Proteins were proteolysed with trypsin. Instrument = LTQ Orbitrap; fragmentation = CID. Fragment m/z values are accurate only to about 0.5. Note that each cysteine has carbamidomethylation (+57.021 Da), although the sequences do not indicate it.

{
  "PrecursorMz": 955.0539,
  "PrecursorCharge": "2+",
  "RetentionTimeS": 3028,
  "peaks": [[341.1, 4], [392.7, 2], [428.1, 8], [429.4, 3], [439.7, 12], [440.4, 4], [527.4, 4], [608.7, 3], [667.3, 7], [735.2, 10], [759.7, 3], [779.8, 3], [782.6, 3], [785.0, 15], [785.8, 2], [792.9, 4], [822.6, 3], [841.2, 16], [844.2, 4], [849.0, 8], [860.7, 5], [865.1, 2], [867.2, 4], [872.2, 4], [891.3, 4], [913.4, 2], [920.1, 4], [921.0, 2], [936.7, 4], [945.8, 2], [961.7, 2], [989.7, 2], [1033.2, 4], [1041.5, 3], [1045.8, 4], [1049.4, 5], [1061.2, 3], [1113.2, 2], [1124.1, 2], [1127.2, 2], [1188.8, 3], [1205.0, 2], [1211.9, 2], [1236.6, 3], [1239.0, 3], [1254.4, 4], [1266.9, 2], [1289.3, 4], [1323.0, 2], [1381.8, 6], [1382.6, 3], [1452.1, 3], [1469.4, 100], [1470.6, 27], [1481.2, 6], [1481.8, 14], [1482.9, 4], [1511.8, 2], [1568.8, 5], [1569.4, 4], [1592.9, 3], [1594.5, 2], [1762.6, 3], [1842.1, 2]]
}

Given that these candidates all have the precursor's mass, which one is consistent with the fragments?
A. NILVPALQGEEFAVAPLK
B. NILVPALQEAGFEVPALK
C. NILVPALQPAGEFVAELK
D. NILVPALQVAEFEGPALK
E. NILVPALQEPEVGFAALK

The answer is B, NILVPALQEAGFEVPALK.

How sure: 90%
Matched peaks:
- b3, 341.1
- y4, 428.1
- y5, 527.4
- y14++, 735.2
- y15++, 785.0
- y16++, 841.2
- y9-H2O, 913.4
- b10, 1049.4
- b12-NH3, 1236.6
- y14, 1469.4
- y14 iso1, 1470.6
- b14, 1481.8
- b14 iso1, 1482.9
- y15, 1568.8